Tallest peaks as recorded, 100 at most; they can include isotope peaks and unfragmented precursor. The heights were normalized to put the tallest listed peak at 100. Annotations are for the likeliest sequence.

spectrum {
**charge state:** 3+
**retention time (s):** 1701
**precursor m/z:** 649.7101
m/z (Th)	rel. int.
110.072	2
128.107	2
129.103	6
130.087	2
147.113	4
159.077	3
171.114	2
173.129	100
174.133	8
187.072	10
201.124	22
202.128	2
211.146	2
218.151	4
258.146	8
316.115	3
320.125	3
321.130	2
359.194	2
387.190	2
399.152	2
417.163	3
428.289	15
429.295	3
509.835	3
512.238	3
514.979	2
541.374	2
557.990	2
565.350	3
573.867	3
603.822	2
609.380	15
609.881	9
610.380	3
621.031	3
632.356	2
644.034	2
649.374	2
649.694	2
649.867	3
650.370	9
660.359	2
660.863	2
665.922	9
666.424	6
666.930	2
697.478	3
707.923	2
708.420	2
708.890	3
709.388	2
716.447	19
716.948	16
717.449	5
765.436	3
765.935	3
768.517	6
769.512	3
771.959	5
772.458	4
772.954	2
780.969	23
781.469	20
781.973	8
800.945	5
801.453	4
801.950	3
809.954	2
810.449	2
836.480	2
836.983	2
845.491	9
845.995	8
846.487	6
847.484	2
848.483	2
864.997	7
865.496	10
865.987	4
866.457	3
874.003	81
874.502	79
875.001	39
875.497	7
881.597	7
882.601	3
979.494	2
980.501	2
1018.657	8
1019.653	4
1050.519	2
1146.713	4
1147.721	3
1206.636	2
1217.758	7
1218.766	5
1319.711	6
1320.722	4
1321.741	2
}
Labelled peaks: 147.113 -> y1 | 218.151 -> y2 | 428.289 -> y4 | 541.374 -> y5 | 697.478 -> y6 | 768.517 -> y7 | 881.597 -> y8 | 1018.657 -> y9 | 509.835 -> y9++ | 1146.713 -> y10 | 573.867 -> y10++ | 1217.758 -> y11 | 609.380 -> y11++ | 665.922 -> y12++ | 716.447 -> y13++ | 780.969 -> y14++ | 845.491 -> y15++ | 874.003 -> y16++ | 201.124 -> b2 | 258.146 -> b3 | 387.190 -> b4 | 865.496 -> b16++ | 129.103 -> y1-H2O | 130.087 -> y1-NH3 | 565.350 -> y10-NH3++ | 771.959 -> y14-H2O++ | 836.480 -> y15-H2O++ | 836.983 -> y15-NH3++ | 864.997 -> y16-H2O++ | 173.129 -> a2 | 359.194 -> a4 | 644.034 -> parent-NH3+++ | 159.077 -> int GE-CO | 171.114 -> int LG | 187.072 -> int GE | 211.146 -> int IP | 316.115 -> int GEE | 417.163 -> int GEET | 110.072 -> imm H | 174.133 -> a2 M+1 | 202.128 -> b2 M+1 | 429.295 -> y4 M+1 | 609.881 -> y11++ M+1 | 610.380 -> y11++ M+2 | 666.424 -> y12++ M+1 | 666.930 -> y12++ M+2 | 716.948 -> y13++ M+1 | 717.449 -> y13++ M+2 | 772.458 -> y14-H2O++ M+1 | 772.954 -> y14-H2O++ M+2 | 781.469 -> y14++ M+1 | 781.973 -> y14++ M+2 | 845.995 -> y15++ M+1 | 874.502 -> y16++ M+1 | 875.001 -> y16++ M+2 | 875.497 -> y16++ M+3 | 882.601 -> y8 M+1 | 1019.653 -> y9 M+1 | 1147.721 -> y10 M+1 | 1218.766 -> y11 M+1
Shortlist:
  SLGEETIAQHLARIPLAK	99%
PTMs: none
Molecular formula: C86H147N25O26
Precursor error: +7.0 ppm
Intensity explained: 85%
Cleavages seen: 15 of 17
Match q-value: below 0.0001
From protein: 2-iminoacetate synthase (DEACI_0836, A0A8S0WLT5)
Residues whose order the peaks leave open: S1-L2, P15-L16

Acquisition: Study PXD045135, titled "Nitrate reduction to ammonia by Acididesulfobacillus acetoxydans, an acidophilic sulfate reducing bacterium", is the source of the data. Sample origin: Acididesulfobacillus acetoxydans. Sample details: strain: DSM 29876; material: cells; medium: anoxic basal medium with glycerol and yeast extract; time: mid-exponential phase; treatment: sulfate as electron acceptor (20 mM sulfate). Proteolytic enzyme: trypsin. Mass spectrometer: Orbitrap Exploris 480. Fragmentation method: HCD.